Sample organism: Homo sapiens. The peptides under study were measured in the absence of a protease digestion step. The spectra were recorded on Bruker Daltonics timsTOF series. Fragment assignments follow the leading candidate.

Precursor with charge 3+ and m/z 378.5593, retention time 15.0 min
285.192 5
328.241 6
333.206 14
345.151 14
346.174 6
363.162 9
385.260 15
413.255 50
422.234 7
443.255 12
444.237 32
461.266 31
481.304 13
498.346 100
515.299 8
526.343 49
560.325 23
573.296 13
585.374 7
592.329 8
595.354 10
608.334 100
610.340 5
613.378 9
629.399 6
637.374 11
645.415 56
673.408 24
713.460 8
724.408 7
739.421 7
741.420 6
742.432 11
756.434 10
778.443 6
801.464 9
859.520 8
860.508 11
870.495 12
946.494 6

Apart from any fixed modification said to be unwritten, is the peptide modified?
No, none to report.

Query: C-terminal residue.
Residue: lysine (K).

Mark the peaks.
mz,ion
333.206,y3
461.266,y4
608.334,y5
778.443,y7
285.192,b2
413.255,b4
526.343,b5
673.408,b6
801.464,b7
443.255,y4-H2O
444.237,y4-NH3
870.495,b8-H2O
328.241,a3
385.260,a4
498.346,a5
645.415,a6
345.151,int. FQS-H2O
363.162,int. FQS

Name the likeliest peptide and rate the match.
RKAGIFQSVK
Reliability: near certain